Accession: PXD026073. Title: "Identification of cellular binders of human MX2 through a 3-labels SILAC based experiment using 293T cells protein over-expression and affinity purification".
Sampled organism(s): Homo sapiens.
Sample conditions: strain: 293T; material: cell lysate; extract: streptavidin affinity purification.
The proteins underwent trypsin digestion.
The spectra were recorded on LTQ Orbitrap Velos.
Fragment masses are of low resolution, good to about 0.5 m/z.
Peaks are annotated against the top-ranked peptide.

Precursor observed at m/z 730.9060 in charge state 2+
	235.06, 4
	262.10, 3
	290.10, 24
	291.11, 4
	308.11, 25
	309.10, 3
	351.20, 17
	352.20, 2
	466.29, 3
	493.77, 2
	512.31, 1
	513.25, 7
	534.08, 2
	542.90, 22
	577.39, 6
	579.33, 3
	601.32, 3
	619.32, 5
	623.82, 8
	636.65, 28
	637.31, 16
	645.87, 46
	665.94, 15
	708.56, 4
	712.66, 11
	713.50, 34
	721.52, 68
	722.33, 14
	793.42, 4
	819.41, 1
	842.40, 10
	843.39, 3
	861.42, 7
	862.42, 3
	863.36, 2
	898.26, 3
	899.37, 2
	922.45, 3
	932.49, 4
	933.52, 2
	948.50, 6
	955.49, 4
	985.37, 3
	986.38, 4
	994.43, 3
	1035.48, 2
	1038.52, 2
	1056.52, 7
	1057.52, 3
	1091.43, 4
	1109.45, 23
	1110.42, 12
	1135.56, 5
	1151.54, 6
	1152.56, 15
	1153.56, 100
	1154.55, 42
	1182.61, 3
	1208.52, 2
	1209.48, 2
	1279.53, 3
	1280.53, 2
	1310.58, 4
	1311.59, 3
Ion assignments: y4 at 513.25 | y7 at 842.40 | y8 at 955.49 | y9 at 1056.52 | y10 at 1153.56 | y10(2+) at 577.39 | y11(2+) at 645.87 | b3 at 308.11 | b6 at 619.32 | b8 at 819.41 | b9 at 948.50 | b10 at 1035.48 | b11 at 1182.61 | b12 at 1310.58 | y2-NH3 at 262.10 | y9-H2O at 1038.52 | y10-H2O at 1135.56 | b3-H2O at 290.10 | b6-H2O at 601.32 | y11-H2O(2+) or y11-NH3(2+) at 637.31 | parent-H2O(2+) at 721.52 | y7 M+1 at 843.39 | y9 M+1 at 1057.52 | y10 M+1 at 1154.55 | b12 M+1 at 1311.59
Suggested sequence: GIHPTIISESFQK[Label:2H(4)]
Assignment confidence: 99%
Calculated monoisotopic mass: 1459.7973 Da
Backbone bonds with an ion: 10 of 12
From protein: T-complex protein 1 subunit delta (CCT4, P50991)
Residues: 127-139
Protein's organism: Homo sapiens
Order not fixed by the main ion series: G1-I2, I7-S8